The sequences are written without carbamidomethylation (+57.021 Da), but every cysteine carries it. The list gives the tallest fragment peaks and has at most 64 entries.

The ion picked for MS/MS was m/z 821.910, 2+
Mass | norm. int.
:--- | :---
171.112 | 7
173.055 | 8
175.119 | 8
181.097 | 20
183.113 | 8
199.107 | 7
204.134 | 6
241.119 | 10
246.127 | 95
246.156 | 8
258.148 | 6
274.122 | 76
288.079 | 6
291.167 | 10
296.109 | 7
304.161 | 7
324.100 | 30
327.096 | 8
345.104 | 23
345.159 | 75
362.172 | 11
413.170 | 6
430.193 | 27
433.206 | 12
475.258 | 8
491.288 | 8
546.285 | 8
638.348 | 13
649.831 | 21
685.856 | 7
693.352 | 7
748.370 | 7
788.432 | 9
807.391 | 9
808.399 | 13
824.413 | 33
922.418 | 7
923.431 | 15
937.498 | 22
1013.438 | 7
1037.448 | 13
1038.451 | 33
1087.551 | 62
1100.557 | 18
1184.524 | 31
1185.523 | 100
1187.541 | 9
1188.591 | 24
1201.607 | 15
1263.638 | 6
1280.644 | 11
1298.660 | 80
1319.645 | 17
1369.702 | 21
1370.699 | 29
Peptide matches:
1. CLAPTYLGEFSLSGK (confidence 99%)
Modifications: only the fixed ones | Monoisotopic mass: 1641.8072 Da | Order not fixed by the main ion series: C1-L2, G8-E9, S11-L12, G14-K15
Annotated peaks: 171.112: internal LG | 181.097: internal PT-18 | 199.107: internal PT | 204.134: y2 | 246.127: a2 | 274.122: b2 | 291.167: y3 | 345.159: b3 | 362.172: internal PTY | 475.258: internal PTYL | 491.288: y5 | 638.348: y6 | 649.831: y12^2 | 807.391: y8-17 | 824.413: y8 | 937.498: y9 | 1100.557: y10 | 1201.607: y11 | 1280.644: y12-18 | 1298.660: y12 | 1369.702: y13 | 1370.699: y13 iso1
Probably co-isolated: GDDGIFDDNFIEER, charge 2, m/z 821.35; its peaks: 173.055: b2 | 175.119: y1 | 304.161: y2 | 345.104: b4 | 433.206: y3 | 546.285: y4 | 693.352: y5 | 1037.448: y8 | 1184.524: y9

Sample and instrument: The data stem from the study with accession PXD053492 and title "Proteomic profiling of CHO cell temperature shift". Source species: Cricetulus griseus. Conditions of this sample: strain: CHO-K1 (monoclonal antibody producing); material: cells; medium: SFM-II; treatment: 37 °C (no shift). The peptides come from proteins digested with trypsin. Instrument: Orbitrap Eclipse; fragmentation: HCD.